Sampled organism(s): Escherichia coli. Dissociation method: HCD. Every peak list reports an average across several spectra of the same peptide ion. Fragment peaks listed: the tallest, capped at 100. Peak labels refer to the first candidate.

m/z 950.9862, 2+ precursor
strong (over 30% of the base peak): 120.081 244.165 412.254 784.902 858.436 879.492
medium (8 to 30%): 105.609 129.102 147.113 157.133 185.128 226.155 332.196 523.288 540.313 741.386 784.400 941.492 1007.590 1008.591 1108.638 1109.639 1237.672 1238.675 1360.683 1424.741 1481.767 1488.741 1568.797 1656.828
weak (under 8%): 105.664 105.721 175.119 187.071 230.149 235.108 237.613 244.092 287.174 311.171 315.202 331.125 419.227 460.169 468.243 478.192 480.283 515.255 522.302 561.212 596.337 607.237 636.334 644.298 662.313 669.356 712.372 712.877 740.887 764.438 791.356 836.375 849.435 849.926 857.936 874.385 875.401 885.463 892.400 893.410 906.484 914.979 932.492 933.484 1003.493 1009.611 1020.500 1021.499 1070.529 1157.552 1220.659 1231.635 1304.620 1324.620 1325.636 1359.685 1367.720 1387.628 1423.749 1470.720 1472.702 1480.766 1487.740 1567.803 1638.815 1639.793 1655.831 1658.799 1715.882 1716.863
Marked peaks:
147.11: y1
244.17: y2
315.20: y3
412.25: y4
540.31: y5
669.36: y6
185.13: b2
332.20: b3
419.23: b4
662.31: b7
791.36: b8
892.40: b9
1020.50: b10
129.10: y1-H2O
226.16: y2-H2O
523.29: y5-NH3
849.93: y16-H2O^2
515.26: b6-H2O
644.30: b7-H2O
874.39: b9-H2O
1639.79: b16-H2O
157.13: a2
187.07: int(GE)
230.15: int(TK)
235.11: int(FS)
244.09: int(GGE)
331.13: int(SGGE)
120.08: imm F
893.41: b9 isotope
1021.50: b10 isotope
Leading candidate: ALFSGGEETKPT(me)EQPAPK
Probability: 0.99
PTMs: methylation on T12
Share of listed intensity explained: 40%
Backbone bonds with an ion: 13 of 17
Protein: Ribonuclease E (rne, P21513)
Position in protein: 580-597
Protein's organism: Escherichia coli
Residues whose order the peaks leave open: A1-L2, G5-E7, P11-T12